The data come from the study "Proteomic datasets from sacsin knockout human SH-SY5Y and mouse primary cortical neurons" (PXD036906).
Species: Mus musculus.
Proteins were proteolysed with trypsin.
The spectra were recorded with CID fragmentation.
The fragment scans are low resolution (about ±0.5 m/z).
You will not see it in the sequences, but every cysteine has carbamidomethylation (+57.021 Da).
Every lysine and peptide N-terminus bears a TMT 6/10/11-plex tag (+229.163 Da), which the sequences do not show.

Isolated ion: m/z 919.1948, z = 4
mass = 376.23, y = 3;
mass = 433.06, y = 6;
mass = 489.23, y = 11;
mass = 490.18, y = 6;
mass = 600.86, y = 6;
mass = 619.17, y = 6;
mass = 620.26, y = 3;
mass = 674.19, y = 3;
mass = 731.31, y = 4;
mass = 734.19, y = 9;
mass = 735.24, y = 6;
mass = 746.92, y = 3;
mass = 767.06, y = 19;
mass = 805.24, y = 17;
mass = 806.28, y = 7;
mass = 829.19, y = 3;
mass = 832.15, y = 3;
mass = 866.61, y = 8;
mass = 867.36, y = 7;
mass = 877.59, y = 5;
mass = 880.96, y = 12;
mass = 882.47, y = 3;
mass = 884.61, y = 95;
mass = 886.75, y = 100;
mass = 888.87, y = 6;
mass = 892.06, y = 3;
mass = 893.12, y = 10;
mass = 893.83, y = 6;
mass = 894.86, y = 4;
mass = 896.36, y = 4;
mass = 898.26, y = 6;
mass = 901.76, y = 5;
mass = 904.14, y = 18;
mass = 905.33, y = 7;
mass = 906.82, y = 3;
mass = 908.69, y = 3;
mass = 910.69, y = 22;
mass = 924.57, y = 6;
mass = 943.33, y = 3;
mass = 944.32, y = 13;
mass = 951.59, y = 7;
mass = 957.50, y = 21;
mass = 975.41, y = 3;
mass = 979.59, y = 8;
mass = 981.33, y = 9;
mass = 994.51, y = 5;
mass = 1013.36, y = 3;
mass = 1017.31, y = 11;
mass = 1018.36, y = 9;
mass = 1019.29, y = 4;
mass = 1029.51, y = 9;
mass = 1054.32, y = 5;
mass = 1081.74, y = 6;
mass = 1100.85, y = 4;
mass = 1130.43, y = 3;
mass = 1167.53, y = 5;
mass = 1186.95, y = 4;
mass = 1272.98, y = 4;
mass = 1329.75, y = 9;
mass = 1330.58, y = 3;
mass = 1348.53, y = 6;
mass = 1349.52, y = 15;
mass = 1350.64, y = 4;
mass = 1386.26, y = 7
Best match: FGSHGEGNGQFNAPTGVAVDSNGNIIVADWGNSR [almost certain, 99%]
Modified residues: only the fixed ones | Formula: C155[13C]4H238N47[15N]O53 | Calculated mass: 3672.7508 Da | Precursor error: -0.2 ppm | Share of listed intensity explained: 25% | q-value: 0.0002 | Protein match: Tripartite motif-containing protein 3 (Trim3, Q9R1R2) | Neutral mass: 3672.750 Da | Residues the ladder does not order: F1-F11, P14-A18, V19-N22, G23-N24, N32-R34
Labelled peaks:
376.23 y3
433.06 y4
619.17 y5
620.26 y5+i
674.19 b11²⁺
731.31 b12²⁺
734.19 y6
735.24 y6+i
767.06 b13²⁺
805.24 y7
806.28 y7+i
904.14 y8
905.33 y8+i
944.32 y18²⁺ or b17²⁺
979.59 b18²⁺
1017.31 y9
1018.36 y9+i
1054.32 b9-H2O
1130.43 y10
1186.95 b22²⁺